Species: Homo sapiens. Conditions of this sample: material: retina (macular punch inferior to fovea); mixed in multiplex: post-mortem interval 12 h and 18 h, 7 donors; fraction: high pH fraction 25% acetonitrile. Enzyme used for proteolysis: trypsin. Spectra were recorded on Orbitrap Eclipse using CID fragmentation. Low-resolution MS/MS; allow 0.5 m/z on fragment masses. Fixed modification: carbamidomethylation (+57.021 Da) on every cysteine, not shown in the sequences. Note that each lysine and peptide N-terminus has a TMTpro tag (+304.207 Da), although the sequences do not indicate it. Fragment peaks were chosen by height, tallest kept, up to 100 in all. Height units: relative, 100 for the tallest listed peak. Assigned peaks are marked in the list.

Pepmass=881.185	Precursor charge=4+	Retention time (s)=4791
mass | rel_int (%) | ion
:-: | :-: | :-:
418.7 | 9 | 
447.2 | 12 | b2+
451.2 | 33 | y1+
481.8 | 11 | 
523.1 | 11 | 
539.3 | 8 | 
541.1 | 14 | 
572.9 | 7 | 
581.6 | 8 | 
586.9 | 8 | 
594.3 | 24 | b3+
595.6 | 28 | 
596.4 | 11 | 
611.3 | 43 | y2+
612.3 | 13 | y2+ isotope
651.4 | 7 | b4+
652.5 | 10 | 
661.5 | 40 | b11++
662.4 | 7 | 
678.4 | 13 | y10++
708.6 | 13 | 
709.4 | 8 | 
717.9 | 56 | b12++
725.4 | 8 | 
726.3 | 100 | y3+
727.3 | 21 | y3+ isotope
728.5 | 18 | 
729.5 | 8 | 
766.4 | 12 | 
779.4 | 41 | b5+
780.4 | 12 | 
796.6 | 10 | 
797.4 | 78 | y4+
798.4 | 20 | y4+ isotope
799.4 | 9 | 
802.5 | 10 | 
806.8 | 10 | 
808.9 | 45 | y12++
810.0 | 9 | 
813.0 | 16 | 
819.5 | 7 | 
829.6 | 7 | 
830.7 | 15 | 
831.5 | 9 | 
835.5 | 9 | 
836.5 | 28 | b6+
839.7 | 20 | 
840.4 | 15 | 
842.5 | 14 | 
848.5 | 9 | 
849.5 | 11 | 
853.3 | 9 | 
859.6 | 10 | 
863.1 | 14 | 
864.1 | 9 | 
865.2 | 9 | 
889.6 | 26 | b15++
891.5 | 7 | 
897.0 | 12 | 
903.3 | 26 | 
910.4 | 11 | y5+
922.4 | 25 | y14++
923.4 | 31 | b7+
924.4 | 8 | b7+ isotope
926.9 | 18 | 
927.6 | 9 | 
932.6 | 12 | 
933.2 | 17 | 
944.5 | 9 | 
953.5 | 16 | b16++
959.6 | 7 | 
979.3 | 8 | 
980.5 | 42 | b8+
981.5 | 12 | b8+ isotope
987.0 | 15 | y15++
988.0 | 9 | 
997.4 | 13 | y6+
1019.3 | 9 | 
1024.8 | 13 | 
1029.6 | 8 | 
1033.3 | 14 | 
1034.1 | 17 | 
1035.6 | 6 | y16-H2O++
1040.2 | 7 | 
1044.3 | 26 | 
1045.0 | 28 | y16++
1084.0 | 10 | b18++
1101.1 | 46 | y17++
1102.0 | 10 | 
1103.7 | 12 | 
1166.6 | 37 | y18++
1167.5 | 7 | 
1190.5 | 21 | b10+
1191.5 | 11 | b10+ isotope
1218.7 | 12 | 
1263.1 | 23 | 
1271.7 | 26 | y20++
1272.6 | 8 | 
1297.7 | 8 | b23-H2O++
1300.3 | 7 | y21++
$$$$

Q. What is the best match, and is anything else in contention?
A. AAFGQGSGPIMLDEVQCTGTEASLADCK (near certain, 99%)

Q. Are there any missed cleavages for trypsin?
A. None present.

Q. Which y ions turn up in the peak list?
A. y1, y2, y3, y4, y5, y6, y10, y12, y14, y15, y16, y17, y18, y20 and y21.

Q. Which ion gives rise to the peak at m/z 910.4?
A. Assignment for m/z 910.4: y5+, i.e. the last 5 residues (LADCK), charge 1+.